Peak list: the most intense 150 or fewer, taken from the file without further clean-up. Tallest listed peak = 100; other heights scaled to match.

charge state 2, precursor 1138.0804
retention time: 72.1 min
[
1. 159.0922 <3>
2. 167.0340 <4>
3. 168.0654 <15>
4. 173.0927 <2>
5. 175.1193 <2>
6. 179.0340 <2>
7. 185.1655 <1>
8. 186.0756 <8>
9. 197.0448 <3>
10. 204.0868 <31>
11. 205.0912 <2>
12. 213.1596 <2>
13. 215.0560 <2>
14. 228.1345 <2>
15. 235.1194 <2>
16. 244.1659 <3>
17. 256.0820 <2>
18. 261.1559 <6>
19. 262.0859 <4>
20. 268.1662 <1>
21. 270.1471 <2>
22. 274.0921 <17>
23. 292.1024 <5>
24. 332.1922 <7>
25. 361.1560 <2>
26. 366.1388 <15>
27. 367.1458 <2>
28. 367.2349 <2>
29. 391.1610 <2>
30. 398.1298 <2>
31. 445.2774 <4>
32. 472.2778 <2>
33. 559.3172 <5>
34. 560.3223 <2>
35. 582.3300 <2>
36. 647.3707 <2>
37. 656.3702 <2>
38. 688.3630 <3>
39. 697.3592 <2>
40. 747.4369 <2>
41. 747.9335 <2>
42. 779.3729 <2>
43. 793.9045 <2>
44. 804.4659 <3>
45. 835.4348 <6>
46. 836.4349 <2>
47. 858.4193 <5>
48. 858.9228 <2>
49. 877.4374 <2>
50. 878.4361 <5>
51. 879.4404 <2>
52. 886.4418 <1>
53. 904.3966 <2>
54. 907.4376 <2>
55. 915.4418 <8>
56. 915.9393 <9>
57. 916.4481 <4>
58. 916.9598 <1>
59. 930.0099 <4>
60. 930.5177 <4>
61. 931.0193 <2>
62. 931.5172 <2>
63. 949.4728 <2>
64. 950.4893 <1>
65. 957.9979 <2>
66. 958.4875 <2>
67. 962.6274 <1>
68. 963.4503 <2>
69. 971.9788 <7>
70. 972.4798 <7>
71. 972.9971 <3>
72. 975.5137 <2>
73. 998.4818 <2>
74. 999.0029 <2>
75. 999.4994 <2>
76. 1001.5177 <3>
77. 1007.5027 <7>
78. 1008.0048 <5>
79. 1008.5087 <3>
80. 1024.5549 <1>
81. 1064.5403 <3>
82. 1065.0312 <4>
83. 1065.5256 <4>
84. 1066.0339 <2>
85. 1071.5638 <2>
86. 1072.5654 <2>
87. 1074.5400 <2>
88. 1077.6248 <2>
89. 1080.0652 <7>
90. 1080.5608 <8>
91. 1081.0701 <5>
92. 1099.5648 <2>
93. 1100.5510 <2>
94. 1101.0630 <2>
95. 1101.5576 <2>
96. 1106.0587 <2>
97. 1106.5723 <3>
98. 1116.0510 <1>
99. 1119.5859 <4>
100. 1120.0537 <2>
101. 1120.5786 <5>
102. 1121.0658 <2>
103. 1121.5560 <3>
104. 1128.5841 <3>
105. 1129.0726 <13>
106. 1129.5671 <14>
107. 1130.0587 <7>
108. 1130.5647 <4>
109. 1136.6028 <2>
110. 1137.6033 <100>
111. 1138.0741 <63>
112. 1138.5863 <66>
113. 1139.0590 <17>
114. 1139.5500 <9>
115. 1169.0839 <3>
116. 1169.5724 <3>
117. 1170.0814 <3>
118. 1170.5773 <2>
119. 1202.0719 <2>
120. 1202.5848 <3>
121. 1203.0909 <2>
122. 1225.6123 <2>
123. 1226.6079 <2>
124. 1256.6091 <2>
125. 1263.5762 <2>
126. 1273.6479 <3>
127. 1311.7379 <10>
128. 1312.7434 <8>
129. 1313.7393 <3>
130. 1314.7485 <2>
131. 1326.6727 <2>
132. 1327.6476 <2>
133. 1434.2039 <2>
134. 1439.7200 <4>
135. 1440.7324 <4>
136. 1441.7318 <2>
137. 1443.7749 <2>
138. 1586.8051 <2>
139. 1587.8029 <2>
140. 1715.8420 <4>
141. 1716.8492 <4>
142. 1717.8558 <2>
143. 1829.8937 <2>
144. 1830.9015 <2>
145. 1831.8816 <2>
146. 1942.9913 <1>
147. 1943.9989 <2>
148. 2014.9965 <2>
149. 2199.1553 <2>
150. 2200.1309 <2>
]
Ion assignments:
1138.07: parent²⁺
1129.57: parent-H2O²⁺ iso1
1129.07: parent-H2O²⁺
332.19: y3
261.16: y2
835.43: y7
559.32: y5
445.28: y4
1065.53: b20²⁺ iso1
1065.03: b20²⁺
1119.59: y10-NH3
1121.56: b11-H2O
688.36: y6
1273.65: y11
560.32: y5 iso1
999.00: b19-H2O²⁺
836.43: y7 iso1
999.50: b19-H2O²⁺ iso1
1071.56: y20-H2O²⁺
1066.03: b20²⁺ iso2
907.44: b17-NH3²⁺
1443.77: y12
1256.61: y11-NH3
398.13: b5-H2O
1327.65: b13
Candidate: DGAGDVAFVK(+42.01)HSTIFENLANK
Posterior probability: 80%
Lower-ranked matches: (+42.01)-DGAGDVAFVKHSTIFENLANK, probability 5%
Protein's organism: Homo sapiens
Precursor neutral mass: 2274.146 Da

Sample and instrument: organism=Homo sapiens. Sample details: material: wound fluid; clinical group: fingertip amputation wound; treatment: silicone finger cap. The protease here was trypsin. The data come from Q Exactive HF.